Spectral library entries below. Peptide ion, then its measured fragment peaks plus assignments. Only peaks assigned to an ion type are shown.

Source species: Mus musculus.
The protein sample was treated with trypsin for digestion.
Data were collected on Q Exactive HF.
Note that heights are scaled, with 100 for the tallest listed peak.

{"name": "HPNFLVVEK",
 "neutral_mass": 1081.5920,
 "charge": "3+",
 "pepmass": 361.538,
 "peak_mz": [84.0812, 86.0967, 110.0711, 120.0808, 130.0862, 147.1128, 171.1494, 199.1437, 212.1015, 235.1175, 258.1443, 276.1548, 331.1499, 349.1613, 359.1712, 375.2190, 474.2872, 478.2206, 496.2295],
 "intensity": [31, 100, 18, 63, 25, 41, 25, 12, 10, 44, 39, 34, 66, 20, 9, 23, 13, 16, 16],
 "ann": ["Imm-K-NH3", "Imm-L/I", "Imm-H", "Imm-F", "y_1-NH3", "y_1", "internal-VV-CO", "internal-VV", "internal-PN", "b_2", "y_2-H2O", "y_2", "b_3-H2O", "b_3", "internal-PNF", "y_3", "y_4", "b_4-H2O", "b_4"]}
Posterior probability: 99%